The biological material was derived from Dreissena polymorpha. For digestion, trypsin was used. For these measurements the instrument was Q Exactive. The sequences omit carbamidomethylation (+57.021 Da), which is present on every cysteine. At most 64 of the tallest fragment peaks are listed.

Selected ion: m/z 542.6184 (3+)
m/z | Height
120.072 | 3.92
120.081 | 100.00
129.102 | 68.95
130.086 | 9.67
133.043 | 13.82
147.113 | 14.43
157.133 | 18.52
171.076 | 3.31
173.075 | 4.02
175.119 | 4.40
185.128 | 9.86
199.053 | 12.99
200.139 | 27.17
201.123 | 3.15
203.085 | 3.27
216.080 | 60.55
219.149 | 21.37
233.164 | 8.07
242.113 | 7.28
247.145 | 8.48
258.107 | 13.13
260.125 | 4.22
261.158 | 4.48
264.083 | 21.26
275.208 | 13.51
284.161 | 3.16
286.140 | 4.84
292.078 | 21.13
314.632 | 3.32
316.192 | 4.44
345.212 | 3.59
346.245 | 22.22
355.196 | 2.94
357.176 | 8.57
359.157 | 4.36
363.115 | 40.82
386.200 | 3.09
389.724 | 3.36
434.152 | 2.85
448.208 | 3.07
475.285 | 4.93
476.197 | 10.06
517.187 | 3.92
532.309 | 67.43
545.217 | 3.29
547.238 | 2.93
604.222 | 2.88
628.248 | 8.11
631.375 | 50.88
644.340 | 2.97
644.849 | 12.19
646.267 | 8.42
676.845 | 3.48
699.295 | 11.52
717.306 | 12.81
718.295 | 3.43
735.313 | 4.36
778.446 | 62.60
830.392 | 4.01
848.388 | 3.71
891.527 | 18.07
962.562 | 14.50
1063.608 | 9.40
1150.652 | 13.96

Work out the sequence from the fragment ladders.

For precursor m/z 542.6184 and charge 3+: neutral mass 1624.833 Da.

Start at 19.018 (water plus a proton) and follow the y series from the C-terminus:
y1 147.113: +128.095 = K
y2 275.208: +128.095 = K
y3 346.245: +71.037 = A
y4 475.285: +129.040 = E
y5 532.309: +57.024 = G
y6 631.375: +99.066 = V
y7 778.446: +147.071 = F
y8 891.527: +113.081 = L/I
y9 962.562: +71.035 = A
y10 1063.608: +101.046 = T
y11 1150.652: +87.044 = S
Final y -> MH+: 475.19 = a gap (residues unknown)

b ions in order from the N-terminus, measured from a proton (1.007):
b2 292.078: +291.071 = possibly C(+57.02) + M
b3 363.115: +71.037 = A
b4 476.197: +113.082 = L/I
b ion 735.313: +259.116 = possibly C(+57.02) + V, or K + M, or M + Q
b ion 848.388: +113.075 = L/I

So far the sequence reads [291.071]ALSTALFVGEAKK, with masses in place of the unread parts. Any L could be I.

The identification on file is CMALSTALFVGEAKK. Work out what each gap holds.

291.071 = C[+57.0215]M (calculated 291.071)
The whole peptide comes to 1624.832 Da, against 1624.833 measured.

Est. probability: 99%
Assignments:
y1: 147.113
y2: 275.208
y3: 346.245
y4: 475.285
y5: 532.309
y6: 631.375
y6++: 316.192
y7: 778.446
y7++: 389.724
y8: 891.527
y9: 962.562
y10: 1063.608
y11: 1150.652
b2: 292.078
b3: 363.115
b4: 476.197
b7: 735.313
b8: 848.388
y1-H2O: 129.102
y1-NH3: 130.086
b5-H2O: 545.217
b6-H2O: 646.267
b7-H2O: 717.306
b8-H2O: 830.392
a1: 133.043
a2: 264.083
AL-CO internal: 157.133
AL internal: 185.128
AK internal: 200.139
LS internal: 201.123
MA internal: 203.085
FV-CO internal: 219.149
LF-CO internal: 233.164
STA-H2O internal: 242.113
FV internal: 247.145
GEA internal: 258.107
STA internal: 260.125
LF internal: 261.158
VGE internal: 286.140
VGEA internal: 357.176
GEAK internal: 386.200
imm F: 120.081